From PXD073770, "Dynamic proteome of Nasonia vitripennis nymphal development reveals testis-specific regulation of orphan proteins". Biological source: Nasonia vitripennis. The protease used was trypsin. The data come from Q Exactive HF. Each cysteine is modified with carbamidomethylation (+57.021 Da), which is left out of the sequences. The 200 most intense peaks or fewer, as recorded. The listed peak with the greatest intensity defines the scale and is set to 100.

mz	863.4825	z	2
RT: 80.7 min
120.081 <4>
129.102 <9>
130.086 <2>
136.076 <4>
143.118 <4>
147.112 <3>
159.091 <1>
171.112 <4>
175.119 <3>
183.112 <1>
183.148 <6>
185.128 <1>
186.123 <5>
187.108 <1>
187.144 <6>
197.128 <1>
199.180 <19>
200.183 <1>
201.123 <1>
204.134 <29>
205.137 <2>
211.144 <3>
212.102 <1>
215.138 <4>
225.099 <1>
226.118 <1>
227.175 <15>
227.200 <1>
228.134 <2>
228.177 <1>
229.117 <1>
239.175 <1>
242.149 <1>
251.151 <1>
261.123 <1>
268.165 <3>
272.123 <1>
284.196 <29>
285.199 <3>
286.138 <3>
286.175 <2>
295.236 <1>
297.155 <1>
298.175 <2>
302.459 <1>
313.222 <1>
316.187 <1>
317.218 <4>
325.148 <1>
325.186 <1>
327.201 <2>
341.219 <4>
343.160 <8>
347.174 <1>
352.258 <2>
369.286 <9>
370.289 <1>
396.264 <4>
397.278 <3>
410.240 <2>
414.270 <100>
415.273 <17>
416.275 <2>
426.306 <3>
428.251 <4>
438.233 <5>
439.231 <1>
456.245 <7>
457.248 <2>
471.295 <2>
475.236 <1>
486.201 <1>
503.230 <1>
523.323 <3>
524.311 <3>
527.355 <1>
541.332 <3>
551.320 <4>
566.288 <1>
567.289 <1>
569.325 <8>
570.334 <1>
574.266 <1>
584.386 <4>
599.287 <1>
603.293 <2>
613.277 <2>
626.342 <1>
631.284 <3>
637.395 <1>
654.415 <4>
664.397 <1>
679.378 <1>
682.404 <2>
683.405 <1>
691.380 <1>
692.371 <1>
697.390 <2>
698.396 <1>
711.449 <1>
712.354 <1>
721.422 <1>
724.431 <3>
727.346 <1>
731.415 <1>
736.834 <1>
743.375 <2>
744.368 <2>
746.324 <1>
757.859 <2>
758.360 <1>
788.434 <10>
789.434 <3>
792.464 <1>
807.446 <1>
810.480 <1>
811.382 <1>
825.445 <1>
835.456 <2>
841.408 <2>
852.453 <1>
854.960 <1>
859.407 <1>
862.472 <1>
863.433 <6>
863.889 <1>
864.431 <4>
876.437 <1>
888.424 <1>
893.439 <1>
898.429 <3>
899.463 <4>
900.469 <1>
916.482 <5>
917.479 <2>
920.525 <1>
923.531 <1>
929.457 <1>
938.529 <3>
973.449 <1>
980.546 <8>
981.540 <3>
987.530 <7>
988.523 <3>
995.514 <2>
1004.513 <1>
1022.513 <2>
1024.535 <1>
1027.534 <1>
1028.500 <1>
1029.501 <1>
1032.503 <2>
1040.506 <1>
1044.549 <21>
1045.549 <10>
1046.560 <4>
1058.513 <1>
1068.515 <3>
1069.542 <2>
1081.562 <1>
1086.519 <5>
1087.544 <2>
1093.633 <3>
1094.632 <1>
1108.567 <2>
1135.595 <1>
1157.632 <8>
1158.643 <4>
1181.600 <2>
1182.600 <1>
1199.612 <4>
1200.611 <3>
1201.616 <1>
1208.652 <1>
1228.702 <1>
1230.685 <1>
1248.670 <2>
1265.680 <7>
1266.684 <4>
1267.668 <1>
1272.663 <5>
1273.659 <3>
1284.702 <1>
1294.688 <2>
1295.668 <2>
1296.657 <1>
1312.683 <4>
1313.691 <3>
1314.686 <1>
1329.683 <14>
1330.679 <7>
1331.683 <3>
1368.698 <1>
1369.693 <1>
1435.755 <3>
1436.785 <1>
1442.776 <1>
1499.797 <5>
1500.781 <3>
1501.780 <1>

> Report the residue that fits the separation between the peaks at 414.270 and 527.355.
The gap equals 113.085 and corresponds to leucine or isoleucine (L/I), which has a residue mass of 113.084.

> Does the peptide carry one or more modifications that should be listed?
Yes, namely oxidation on M12.

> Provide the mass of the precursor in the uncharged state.
First m/z − 1.00728, then × 2: 1724.950 Da.

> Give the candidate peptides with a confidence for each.
ILGLGDLGAQGM(+15.99)GIPIGK [almost certain, 99%]

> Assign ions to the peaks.
y1 +K (147.112), y2 +G (204.134), y3 +I (317.218), y4 +P (414.270), y5 +I (527.355), y7 +M(+15.99)G (731.415), y8 +G (788.434), y9 +Q (916.482), y10 +A (987.530), y11 +G (1044.549), y12 +L (1157.632), y13 +D (1272.663), y14 +G (1329.683), y15 +L (1442.776), y16 +G (1499.797), b2 +IL (227.175), b3 +G (284.196), b4 +L (397.278), b6 +GD (569.325), b7 +L (682.404), b9 +GA (810.480), b10 +Q (938.529), b13 +GM(+15.99)G (1199.612), b14 +I (1312.683), y1-H2O (129.102), y1-NH3 (130.086), y2-H2O (186.123), y2-NH3 (187.108), y8-CH4SO (724.431), y9-NH3 (899.463), y10-CH4SO (923.531), y11-CH4SO (980.546), y11-NH3 (1027.534), y12-CH4SO (1093.633), y14-CH4SO (1265.680), b6-H2O (551.320), b7-H2O (664.397), b8-H2O (721.422), b9-H2O (792.464), b10-H2O (920.525), b13-H2O (1181.600), b14-H2O (1294.688), b14-NH3 (1295.668), a2 (199.180), a4 (369.286), a6 (541.332), a7 (654.415), a14 (1284.702), p-NH3 2+ (854.960), internal LG-CO (143.118), internal LG (171.112), internal IP-CO (183.148), internal DL-CO (201.123), internal IP (211.144), internal GLG (228.134), internal DL (229.117), internal LGA (242.149), internal GIP (268.165), internal LGD (286.138), internal LGLG (341.219), internal GLGD (343.160), a2 M+1 (200.183), y2 M+1 (205.137), b2 M+1 (228.177), b3 M+1 (285.199), a4 M+1 (370.289), y4 M+1 (415.273), y4 M+2 (416.275), b6 M+1 (570.334), b7 M+1 (683.405), y8 M+1 (789.434), y9-NH3 M+1 (900.469), y9 M+1 (917.479), y11 M+1 (1045.549), y11 M+2 (1046.560), y12-CH4SO M+1 (1094.632), y12 M+1 (1158.643), b13-H2O M+1 (1182.600), b13 M+1 (1200.611), b13 M+2 (1201.616), y14-CH4SO M+1 (1266.684), y13 M+1 (1273.659), b14 M+1 (1313.691), b14 M+2 (1314.686), y14 M+1 (1330.679), y14 M+2 (1331.683)

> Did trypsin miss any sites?
Count: 0.